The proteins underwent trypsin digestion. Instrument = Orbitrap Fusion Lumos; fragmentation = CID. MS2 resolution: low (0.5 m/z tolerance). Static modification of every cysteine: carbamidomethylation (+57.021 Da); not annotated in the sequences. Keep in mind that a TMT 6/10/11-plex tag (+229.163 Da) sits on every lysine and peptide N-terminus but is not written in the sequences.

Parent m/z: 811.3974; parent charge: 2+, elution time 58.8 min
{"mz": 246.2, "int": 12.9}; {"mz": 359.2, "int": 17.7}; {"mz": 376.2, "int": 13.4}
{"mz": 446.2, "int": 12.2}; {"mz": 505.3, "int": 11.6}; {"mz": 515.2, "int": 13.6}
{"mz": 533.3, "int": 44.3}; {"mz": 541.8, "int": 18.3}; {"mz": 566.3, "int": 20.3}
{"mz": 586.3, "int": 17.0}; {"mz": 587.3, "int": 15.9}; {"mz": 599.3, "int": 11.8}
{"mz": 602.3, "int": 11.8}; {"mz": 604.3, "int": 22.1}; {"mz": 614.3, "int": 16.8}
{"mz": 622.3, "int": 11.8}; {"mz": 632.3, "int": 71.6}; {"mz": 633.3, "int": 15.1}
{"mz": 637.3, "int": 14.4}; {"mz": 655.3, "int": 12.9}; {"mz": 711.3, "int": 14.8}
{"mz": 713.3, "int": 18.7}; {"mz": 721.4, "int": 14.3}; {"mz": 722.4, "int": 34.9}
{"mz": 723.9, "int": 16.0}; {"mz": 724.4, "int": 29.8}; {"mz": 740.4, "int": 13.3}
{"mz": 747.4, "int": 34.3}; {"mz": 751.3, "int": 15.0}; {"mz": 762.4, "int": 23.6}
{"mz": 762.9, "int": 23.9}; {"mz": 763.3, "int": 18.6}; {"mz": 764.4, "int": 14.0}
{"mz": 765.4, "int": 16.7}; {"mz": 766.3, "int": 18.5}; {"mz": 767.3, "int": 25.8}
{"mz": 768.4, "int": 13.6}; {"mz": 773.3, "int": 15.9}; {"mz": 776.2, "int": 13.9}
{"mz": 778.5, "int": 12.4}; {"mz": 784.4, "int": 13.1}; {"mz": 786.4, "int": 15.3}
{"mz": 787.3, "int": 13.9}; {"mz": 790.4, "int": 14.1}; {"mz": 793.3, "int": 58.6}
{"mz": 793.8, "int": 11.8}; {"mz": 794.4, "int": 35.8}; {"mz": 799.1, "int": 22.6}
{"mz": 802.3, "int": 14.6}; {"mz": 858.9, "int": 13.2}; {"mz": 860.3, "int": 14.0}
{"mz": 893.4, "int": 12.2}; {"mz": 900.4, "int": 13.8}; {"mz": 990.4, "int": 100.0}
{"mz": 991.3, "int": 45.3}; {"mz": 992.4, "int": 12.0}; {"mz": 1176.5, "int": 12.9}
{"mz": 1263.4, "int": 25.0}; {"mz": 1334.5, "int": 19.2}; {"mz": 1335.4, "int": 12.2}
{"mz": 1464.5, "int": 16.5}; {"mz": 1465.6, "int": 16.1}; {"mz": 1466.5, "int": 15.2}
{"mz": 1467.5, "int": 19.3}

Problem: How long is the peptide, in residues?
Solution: Peptide length = 12 residues.

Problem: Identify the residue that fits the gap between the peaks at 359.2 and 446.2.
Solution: A difference of 87.0 is observed; it matches serine (S), residue mass 87.0.

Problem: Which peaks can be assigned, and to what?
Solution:
b1	359.2
b2	446.2
a3	505.3
b3-H2O	515.2
b3	533.3
y5	602.3
a4	604.3
b4-H2O	614.3
b4	632.3
b4 isotope	633.3
b5-H2O	711.3
y6	762.4
prec-H2O++	802.3
b6	860.3
y7	893.4
y8	990.4
y8 isotope	991.3
y10	1176.5
y11	1263.4
b10	1334.5
b10 isotope	1335.4

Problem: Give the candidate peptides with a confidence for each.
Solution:
- ESSVPMCQGELR: confident, 99%